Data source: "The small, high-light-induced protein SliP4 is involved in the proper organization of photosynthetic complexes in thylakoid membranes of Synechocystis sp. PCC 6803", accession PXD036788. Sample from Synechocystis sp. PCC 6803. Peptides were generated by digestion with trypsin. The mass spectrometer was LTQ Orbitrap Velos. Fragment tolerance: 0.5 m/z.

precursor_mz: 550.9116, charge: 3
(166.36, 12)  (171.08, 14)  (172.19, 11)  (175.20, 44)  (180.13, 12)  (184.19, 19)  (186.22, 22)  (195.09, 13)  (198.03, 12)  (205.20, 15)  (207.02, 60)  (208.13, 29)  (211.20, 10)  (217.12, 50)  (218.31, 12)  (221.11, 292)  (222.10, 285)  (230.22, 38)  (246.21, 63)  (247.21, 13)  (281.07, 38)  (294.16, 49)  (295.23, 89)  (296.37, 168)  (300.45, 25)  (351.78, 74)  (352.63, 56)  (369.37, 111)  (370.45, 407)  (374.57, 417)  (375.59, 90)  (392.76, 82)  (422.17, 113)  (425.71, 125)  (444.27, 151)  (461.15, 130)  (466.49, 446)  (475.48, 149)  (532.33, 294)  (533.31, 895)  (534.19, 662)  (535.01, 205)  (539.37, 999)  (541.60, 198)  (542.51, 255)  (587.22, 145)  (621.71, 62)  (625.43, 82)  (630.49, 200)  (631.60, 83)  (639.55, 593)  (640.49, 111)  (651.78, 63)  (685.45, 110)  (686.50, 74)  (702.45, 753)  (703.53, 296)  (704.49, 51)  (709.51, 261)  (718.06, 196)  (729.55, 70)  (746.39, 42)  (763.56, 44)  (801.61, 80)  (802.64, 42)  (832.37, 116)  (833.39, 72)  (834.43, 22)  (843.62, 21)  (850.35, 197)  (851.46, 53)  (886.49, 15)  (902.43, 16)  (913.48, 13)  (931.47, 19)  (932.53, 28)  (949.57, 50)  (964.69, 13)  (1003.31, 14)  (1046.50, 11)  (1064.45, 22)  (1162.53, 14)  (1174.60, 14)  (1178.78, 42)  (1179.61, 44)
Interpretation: TDSTEDNSVDNVQAR
Confidence: secure, 99%
Not ruled out: none close
Modified residues: none; Backbone bonds with an ion: 7 of 14; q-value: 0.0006; Protein match: Protein translocase subunit SecE (secE, P38382)
Annotated peaks: 175.20 -> y1, 246.21 -> y2, 374.57 -> y3, 587.22 -> y5, 294.16 -> y5++, 702.45 -> y6, 351.78 -> y6++, 801.61 -> y7, 718.06 -> y13++, 217.12 -> b2, 850.35 -> b8, 425.71 -> b8++, 949.57 -> b9, 475.48 -> b9++, 1064.45 -> b10, 639.55 -> b12++, 685.45 -> y6-NH3, 832.37 -> b8-H2O, 466.49 -> b9-H2O++, 630.49 -> b12-H2O++, 375.59 -> y3 M+1, 802.64 -> y7 M+1, 833.39 -> b8-H2O M+1, 851.46 -> b8 M+1